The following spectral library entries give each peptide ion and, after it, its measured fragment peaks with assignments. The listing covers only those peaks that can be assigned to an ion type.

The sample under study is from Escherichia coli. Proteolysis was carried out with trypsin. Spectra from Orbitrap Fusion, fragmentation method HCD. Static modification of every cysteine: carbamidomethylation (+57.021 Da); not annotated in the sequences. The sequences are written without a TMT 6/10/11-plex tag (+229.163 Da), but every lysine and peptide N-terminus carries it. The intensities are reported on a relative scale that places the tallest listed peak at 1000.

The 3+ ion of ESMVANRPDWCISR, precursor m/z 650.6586
(158.092 144) [y1-NH3],(159.091 142) [Imm-W],(175.119 485) [y1],(245.124 134) [y2-NH3],(262.151 103) [y2]
(331.224 111) [a1],(359.219 204) [b1],(446.251 232) [b2],(509.274 284) [b7^2],(535.265 124) [y4]
(549.297 124) [a3],(577.291 606) [b3],(615.314 1000) [b9^2],(644.988 285) [p-NH3^3],(648.365 95) [a4]
(676.359 464) [b4],(708.353 124) [b10^2],(708.855 192) [b10^2 iso1],(721.344 994) [y5],(747.396 216) [b5]
(788.368 231) [b11^2],(788.870 410) [b11^2 iso1],(796.376 131) [y13^2],(836.371 121) [y6],(888.408 218) [b13^2]
(933.423 642) [y7],(1000.512 82) [b7-NH3],(1257.575 106) [y10-NH3]
Match probability: 0.99

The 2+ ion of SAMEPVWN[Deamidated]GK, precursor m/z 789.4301
(159.091 104) [Imm-W],(289.213 60) [a1],(317.208 145) [b1],(360.250 65) [a2],(376.281 142) [y1]
(388.245 240) [b2],(433.303 1000) [y2],(491.291 95) [a3],(519.285 283) [b3],(548.330 333) [y3]
(620.333 187) [a4],(648.328 498) [b4],(734.408 225) [y4],(745.380 128) [b5],(780.424 93) [p-H2O^2]
(816.454 97) [y5-NH3],(833.478 53) [y5],(844.448 221) [b6],(930.529 280) [y6],(1002.532 56) [a7]
(1030.529 76) [b7],(1059.573 32) [y7],(1145.553 236) [b8]
Match probability: 0.99

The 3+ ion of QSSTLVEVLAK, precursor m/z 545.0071
(229.118 134) [internal-VE],(376.281 760) [y1],(447.319 1000) [y2],(532.298 102) [b3],(560.402 528) [y3]
(615.335 163) [b4-H2O],(633.345 394) [b4],(659.470 126) [y4],(718.432 83) [a5],(728.420 62) [b5-H2O]
(746.430 733) [b5],(788.513 139) [y5],(845.497 220) [b6],(974.541 533) [b7]
Match probability: 0.99